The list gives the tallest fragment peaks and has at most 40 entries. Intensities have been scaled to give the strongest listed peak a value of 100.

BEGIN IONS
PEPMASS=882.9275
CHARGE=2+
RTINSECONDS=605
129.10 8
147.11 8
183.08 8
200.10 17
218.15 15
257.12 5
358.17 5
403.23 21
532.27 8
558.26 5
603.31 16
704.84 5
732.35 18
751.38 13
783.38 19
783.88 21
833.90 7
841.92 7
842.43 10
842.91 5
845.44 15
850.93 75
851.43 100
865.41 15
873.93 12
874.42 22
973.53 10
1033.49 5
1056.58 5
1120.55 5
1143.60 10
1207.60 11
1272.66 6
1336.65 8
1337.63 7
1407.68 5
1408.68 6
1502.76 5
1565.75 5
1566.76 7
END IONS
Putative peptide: AQGTAESM[Oxidation]KIEAEGQAK
Probability: 99%
Modifications: oxidation on M8; Error: +2.5 ppm; From protein: Band 7 protein:Stomatin (MMP1036, Q6LYF5); Species: Methanococcus maripaludis; Order taken from the database: A1-Q2, S7-M8, G14-Q15
Peak identities: 129.10 y1-H2O, 147.11 y1, 183.08 b2-NH3, 200.10 b2, 218.15 y2, 257.12 b3, 358.17 b4, 403.23 y4, 532.27 y5, 558.26 b6, 603.31 y6, 732.35 y7, 751.38 y15-CH4SO^2, 783.38 y15^2, 783.88 y15^2 isotope, 845.44 y8, 850.93 precursor-CH4SO^2, 851.43 precursor-CH4SO^2 isotope, 873.93 precursor-H2O^2, 874.42 precursor-H2O^2 isotope, 973.53 y9, 1033.49 b10, 1056.58 y10-CH4SO, 1143.60 y11-CH4SO, 1207.60 y11, 1336.65 y12, 1407.68 y13, 1408.68 y13 isotope, 1565.75 y15, 1566.76 y15 isotope

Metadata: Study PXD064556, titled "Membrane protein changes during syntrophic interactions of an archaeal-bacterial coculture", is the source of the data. Species listed for the study: Nitratidesulfovibrio vulgaris str. Hildenborough and Methanococcus maripaludis S2. The peptides result from digestion with trypsin. Mass spectrometer: Orbitrap Exploris 480. Fragmentation method: HCD.